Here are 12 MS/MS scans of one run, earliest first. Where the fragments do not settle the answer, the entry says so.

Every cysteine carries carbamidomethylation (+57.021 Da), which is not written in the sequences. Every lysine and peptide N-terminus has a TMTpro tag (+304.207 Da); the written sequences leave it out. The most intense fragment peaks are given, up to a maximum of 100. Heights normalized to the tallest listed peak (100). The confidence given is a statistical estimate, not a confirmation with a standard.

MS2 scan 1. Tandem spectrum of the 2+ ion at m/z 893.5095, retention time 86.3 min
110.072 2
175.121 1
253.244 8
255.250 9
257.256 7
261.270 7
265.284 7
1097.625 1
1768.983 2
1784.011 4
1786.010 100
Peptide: SQIHDIVLVGGSTR - tentative
Annotated peaks:
1786.010  p
110.072  imm. H
1097.625  b(7)
175.121  y(1)

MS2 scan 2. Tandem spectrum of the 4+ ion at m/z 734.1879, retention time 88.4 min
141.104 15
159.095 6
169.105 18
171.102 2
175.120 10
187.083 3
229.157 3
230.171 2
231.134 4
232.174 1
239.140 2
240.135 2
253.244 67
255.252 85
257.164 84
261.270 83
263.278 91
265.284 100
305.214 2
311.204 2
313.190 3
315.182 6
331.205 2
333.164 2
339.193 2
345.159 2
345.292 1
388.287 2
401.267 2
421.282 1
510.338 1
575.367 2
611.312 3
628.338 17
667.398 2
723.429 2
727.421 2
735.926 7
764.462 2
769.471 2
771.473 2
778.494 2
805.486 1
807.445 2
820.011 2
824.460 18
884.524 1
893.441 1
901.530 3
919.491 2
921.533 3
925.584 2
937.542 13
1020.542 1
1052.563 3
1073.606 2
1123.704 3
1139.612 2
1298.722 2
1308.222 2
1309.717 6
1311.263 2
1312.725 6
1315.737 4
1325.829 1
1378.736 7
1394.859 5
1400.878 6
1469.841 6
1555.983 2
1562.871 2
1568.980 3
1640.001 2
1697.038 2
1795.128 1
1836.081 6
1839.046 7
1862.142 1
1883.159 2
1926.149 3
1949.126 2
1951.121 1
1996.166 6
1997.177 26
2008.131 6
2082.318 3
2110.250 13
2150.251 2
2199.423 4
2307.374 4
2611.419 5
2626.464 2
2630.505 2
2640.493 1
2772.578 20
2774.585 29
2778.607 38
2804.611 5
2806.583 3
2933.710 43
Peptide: TSKPTKPAASDLPVPAEGVR - confident
Monoisotopic mass: 2932.7167 Da | Explained intensity: 26% | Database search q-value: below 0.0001
Annotated peaks:
257.164  y(2)-NH3
2933.710  p
1997.177  b(11)
824.460  y(8)
628.338  y(6)
2110.250  b(12)
937.542  y(9)
175.120  y(1)
1378.736  y(14)
611.312  y(6)-NH3
1052.563  y(10)
1123.704  b(5)
925.584  b(3)
331.205  y(3)
575.367  b(8)^3+
1555.983  b(6)
1139.612  y(11)
727.421  y(7)
305.214  cleaved tag
769.471  b(14)^3+
240.135  PAA internal
778.494  b(6)^2+
807.445  y(8)-NH3
1795.128  b(9)

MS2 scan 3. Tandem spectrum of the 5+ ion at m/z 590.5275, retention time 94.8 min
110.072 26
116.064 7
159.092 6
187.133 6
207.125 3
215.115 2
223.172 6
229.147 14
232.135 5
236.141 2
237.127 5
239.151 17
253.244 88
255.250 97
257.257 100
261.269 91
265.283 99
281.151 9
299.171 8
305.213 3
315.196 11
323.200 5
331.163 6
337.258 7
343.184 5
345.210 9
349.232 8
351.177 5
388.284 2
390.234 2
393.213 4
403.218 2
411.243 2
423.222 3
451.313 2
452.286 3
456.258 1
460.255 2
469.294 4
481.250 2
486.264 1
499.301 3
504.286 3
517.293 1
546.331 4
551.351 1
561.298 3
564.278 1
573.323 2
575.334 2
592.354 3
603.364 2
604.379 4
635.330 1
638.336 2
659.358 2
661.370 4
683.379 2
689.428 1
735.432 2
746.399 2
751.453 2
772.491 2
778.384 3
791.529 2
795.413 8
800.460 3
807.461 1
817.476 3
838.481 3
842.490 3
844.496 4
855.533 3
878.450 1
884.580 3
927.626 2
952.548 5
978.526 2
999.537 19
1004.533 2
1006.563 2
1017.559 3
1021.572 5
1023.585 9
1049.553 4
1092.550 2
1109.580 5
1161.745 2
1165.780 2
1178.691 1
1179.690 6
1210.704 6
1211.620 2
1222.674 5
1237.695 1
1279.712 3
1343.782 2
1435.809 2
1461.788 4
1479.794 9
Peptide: FKDPNCVGTVLASRPHTLDGR - fairly confident
Monoisotopic mass: 2947.5947 Da | Explained intensity: 13% | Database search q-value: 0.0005
Annotated peaks:
110.072  imm. H
999.537  b(13)^2+
1479.794  y(14)
281.151  y(5)^2+
795.413  y(7)
1210.704  b(5)
1222.674  y(11)
1109.580  y(10)
1461.788  y(14)-H2O
661.370  y(12)^2+
305.213  cleaved tag
452.286  b(1)
778.384  y(7)-NH3
884.580  b(2)
561.298  y(5)
460.255  y(4)
215.115  y(2)-NH3
1092.550  y(10)-NH3

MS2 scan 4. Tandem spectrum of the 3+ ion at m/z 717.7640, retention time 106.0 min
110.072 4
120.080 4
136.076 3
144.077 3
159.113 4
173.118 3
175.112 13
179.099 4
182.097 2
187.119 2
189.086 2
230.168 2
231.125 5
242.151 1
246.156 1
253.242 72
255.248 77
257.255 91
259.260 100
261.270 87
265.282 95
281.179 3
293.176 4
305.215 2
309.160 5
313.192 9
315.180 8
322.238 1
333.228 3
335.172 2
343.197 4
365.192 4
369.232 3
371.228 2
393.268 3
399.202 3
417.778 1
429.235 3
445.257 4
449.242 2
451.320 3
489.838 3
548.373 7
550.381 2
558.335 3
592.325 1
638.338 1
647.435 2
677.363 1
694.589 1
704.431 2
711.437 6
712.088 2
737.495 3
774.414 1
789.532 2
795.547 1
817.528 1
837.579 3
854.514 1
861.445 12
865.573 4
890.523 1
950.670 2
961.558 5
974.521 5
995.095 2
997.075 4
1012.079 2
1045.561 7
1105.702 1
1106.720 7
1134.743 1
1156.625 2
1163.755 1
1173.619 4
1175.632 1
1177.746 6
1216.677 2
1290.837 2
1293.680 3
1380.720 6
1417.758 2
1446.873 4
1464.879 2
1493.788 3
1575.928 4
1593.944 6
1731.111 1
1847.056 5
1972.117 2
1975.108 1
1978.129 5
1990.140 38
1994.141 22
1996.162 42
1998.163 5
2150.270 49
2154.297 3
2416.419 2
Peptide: KQLQALSSELAQAR - fairly confident
Monoisotopic mass: 2150.2668 Da | Explained intensity: 9% | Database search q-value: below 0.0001
Annotated peaks:
861.445  y(8)
1106.720  b(4)
1045.561  y(10)
1177.746  b(5)
1593.944  b(9)
974.521  y(9)
865.573  b(2)
1173.619  y(11)
1575.928  b(9)-H2O
1446.873  b(8)-H2O
445.257  y(4)
179.099  y(3)-NH3^2+
837.579  a(2)
558.335  y(5)
489.838  b(3)^2+
1290.837  b(6)
1464.879  b(8)
950.670  a(3)
712.088  p-NH3^3+
305.215  cleaved tag
774.414  y(7)
246.156  y(2)

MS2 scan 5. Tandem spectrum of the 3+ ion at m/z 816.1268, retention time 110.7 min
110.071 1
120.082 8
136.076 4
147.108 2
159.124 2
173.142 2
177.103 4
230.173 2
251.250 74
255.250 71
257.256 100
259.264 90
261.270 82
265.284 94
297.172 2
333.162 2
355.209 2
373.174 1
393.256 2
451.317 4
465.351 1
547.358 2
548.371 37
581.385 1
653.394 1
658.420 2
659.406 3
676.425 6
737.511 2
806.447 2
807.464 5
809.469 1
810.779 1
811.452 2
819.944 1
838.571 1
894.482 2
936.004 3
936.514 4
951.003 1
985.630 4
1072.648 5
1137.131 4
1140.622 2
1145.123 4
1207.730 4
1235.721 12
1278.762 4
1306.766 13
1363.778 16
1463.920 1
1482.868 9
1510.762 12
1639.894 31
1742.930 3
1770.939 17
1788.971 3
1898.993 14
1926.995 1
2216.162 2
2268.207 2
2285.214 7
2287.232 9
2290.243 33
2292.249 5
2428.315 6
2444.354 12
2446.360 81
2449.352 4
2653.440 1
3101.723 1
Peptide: KTFSYAGFEMQPK - confident
Monoisotopic mass: 2445.3548 Da | Explained intensity: 30% | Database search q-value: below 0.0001
Annotated peaks:
2446.360  p
548.371  y(2)
1639.894  b(9)
1770.939  b(10)
1363.778  b(7)
1898.993  b(11)
1306.766  b(6)
1235.721  b(5)
120.082  imm. F
676.425  y(3)
1072.648  b(4)
807.464  y(4)
936.514  y(5)
1207.730  a(5)
136.076  imm. Y
1278.762  a(6)
985.630  b(3)
451.317  y(1)
659.406  y(3)-NH3
1742.930  a(10)
1140.622  y(7)
737.511  b(1)
811.452  b(9)-H2O^2+
658.420  y(3)-H2O
838.571  b(2)

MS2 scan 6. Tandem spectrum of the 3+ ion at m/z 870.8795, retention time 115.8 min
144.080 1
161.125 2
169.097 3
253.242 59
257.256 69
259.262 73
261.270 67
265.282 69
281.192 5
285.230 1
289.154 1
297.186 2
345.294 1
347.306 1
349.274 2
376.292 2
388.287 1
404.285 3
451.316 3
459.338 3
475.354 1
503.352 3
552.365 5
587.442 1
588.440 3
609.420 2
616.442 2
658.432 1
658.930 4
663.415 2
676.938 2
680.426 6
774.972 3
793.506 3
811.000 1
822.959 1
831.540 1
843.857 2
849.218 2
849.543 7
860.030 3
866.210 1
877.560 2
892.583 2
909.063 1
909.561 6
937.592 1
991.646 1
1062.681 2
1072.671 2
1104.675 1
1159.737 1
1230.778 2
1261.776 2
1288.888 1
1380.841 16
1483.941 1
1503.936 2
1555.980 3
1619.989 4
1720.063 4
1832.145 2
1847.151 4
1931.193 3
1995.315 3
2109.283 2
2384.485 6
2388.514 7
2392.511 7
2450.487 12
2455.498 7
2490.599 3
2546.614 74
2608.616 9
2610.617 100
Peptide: VVIM[+15.9949]GAGKPAAVVLQTK - fairly confident
Monoisotopic mass: 2609.6124 Da | Explained intensity: 25% | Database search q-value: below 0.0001
Annotated peaks:
2610.617  p
1380.841  b(8)
849.543  p-CH4SO^3+
909.561  b(13)^2+
680.426  y(3)
552.365  y(2)
1619.989  b(11)
774.972  b(10)^2+
793.506  y(4)
860.030  b(12)^2+
503.352  b(2)
1931.193  b(14)
588.440  a(3)
1555.980  b(11)-CH4SO
404.285  b(1)
451.316  y(1)
1230.778  y(9)
892.583  y(5)
616.442  b(3)
1062.681  y(7)
376.292  a(1)
475.354  a(2)
991.646  y(6)

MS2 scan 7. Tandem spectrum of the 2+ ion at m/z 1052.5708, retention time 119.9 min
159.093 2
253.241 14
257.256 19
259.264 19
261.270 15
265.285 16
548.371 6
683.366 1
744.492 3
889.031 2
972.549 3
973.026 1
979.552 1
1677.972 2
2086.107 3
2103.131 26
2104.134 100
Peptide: SYQFWDTQPVPK - fairly confident
Monoisotopic mass: 2103.1286 Da | Explained intensity: 48% | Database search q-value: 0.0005
Annotated peaks:
2104.134  p
548.371  y(2)
744.492  y(4)
159.093  imm. W
683.366  b(3)

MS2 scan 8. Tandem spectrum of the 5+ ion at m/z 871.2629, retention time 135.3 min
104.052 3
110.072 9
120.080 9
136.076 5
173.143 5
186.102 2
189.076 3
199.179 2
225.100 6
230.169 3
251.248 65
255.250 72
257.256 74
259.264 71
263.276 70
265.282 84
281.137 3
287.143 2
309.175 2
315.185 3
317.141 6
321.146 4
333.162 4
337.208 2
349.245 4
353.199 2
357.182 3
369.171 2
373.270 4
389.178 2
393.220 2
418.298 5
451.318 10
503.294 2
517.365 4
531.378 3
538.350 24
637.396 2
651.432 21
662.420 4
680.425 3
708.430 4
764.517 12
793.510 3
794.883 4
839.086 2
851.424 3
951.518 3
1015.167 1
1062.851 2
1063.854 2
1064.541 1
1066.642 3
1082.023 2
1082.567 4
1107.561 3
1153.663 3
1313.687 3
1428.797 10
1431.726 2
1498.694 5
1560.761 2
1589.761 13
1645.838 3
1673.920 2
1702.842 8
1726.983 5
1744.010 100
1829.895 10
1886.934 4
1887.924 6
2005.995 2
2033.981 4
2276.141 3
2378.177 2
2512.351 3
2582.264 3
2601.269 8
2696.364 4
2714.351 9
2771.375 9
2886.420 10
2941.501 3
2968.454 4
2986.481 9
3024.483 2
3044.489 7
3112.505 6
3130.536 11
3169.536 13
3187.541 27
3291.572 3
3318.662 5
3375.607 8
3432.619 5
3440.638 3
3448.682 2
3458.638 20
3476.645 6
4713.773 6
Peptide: KEAESCDCLQGFQLTHSLGGGTGSGMGTLLISK - fairly confident
Monoisotopic mass: 4351.2432 Da | Explained intensity: 17% | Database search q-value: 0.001
Annotated peaks:
538.350  y(2)
651.432  y(3)
3458.638  b(28)-NH3
3169.536  b(25)-NH3
764.517  y(4)
1829.895  b(10)
451.318  y(1)
120.080  imm. F
110.072  imm. H
1887.924  b(11) isotope
3112.505  b(24)-NH3
2033.981  b(12)
2968.454  b(22)-NH3
1886.934  b(11)
794.883  b(8)^2+
2582.264  b(17)-H2O
1066.642  b(4)
1153.663  b(5)
104.052  imm. M
1313.687  b(6)
851.424  b(9)^2+
1062.851  b(25)^3+
3024.483  b(23)-H2O
2005.995  a(12)

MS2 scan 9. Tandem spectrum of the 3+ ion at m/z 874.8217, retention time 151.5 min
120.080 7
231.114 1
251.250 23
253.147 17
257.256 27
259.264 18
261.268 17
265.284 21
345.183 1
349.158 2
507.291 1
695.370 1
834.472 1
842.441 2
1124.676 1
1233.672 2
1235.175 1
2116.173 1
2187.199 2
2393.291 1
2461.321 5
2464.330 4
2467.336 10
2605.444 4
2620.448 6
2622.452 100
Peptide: MASTFIGNSTAIQELFKR - fairly confident
Monoisotopic mass: 2621.4496 Da | Explained intensity: 42% | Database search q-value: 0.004
Annotated peaks:
2622.452  p
120.080  imm. F
842.441  b(5)
2187.199  y(17)
695.370  b(4)
2116.173  y(16)
507.291  b(2)
834.472  y(12)^2+
1124.676  y(6)

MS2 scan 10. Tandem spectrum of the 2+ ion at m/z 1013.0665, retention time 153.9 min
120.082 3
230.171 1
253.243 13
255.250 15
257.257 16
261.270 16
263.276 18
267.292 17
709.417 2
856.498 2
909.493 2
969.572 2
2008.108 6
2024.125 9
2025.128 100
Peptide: AFSVFLFNTENK - fairly confident
Monoisotopic mass: 2024.1228 Da | Explained intensity: 49% | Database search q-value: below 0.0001 | Protein match: Isopentenyl-diphosphate Delta-isomerase 1 (Idi1, G3GR90)
Annotated peaks:
2025.128  p
120.082  imm. F
709.417  b(4)
909.493  y(5)
969.572  b(6)
856.498  b(5)

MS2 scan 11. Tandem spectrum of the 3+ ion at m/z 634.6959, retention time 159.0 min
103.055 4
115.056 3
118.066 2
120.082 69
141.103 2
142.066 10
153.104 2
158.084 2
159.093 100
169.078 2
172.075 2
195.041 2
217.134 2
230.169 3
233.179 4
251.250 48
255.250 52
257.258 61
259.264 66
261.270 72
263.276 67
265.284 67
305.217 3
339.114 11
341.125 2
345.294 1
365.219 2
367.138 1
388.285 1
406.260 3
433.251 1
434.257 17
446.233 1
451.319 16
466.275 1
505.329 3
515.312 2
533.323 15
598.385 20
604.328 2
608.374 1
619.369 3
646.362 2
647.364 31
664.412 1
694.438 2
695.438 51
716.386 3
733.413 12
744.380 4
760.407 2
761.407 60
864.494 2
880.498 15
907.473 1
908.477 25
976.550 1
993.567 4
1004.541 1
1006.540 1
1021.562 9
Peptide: EVNNFLWPFK - confident
Monoisotopic mass: 1901.0697 Da | Explained intensity: 46% | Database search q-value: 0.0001
Annotated peaks:
159.093  imm. W
120.082  imm. F
761.407  b(4)
695.438  y(3)
647.364  b(3)
908.477  b(5)
598.385  y(2)
434.257  b(1)
451.319  y(1)
533.323  b(2)
733.413  a(4)
1021.562  b(6)
744.380  b(4)-NH3
993.567  a(6)
619.369  a(3)
505.329  a(2)
406.260  a(1)
515.312  b(2)-H2O
864.494  y(4)-NH3
1004.541  b(6)-NH3

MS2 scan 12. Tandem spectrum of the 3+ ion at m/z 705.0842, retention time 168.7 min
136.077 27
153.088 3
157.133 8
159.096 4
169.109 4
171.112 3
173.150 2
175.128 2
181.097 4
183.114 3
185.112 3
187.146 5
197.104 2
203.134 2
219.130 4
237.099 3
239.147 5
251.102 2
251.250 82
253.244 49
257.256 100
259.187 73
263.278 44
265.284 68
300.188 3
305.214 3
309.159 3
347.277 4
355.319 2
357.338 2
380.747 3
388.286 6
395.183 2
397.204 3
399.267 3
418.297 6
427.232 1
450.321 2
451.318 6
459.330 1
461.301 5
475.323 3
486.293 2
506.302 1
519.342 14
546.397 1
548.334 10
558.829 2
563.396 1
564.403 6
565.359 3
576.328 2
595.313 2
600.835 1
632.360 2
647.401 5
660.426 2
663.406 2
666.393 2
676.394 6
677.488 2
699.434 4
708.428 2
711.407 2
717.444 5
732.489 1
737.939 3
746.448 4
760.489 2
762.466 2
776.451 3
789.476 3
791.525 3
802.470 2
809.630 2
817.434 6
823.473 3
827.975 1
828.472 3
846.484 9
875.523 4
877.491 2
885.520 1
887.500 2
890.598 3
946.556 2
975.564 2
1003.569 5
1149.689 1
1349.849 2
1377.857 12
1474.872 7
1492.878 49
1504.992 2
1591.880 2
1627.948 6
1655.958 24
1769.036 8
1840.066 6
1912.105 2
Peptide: LTPTEVKDYLAAIA - confident
Monoisotopic mass: 2112.2328 Da | Explained intensity: 23% | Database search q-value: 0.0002 | Protein match: Proteasome subunit alpha type-2 (Psma2, A0A8C2N0W5)
Annotated peaks:
1492.878  b(8)
136.077  imm. Y
1655.958  b(9)
519.342  b(2)
1377.857  b(7)
846.484  b(5)
1769.036  b(10)
1474.872  b(8)-H2O
1627.948  a(9)
418.297  b(1)
1840.066  b(11)
647.401  VKD internal
717.444  b(4)
699.434  b(4)-H2O
828.472  b(9)^2+
305.214  cleaved tag
737.939  b(8)-H2O^2+
576.328  y(8)-NH3^2+
762.466  TEVK internal

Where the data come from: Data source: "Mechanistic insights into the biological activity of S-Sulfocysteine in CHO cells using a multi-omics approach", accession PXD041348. Sample: Cricetulus griseus. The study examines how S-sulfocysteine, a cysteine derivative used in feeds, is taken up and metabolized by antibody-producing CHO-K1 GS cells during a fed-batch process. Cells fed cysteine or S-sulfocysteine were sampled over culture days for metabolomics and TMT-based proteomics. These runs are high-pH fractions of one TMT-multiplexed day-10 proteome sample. Experimental condition: run type: fraction series; strain: CHO-K1 GS; material: cells; extract: tryptic peptides, high pH reversed-phase fraction; fraction: fraction 4. Digestion enzyme: trypsin. MS instrument: timsTOF Pro.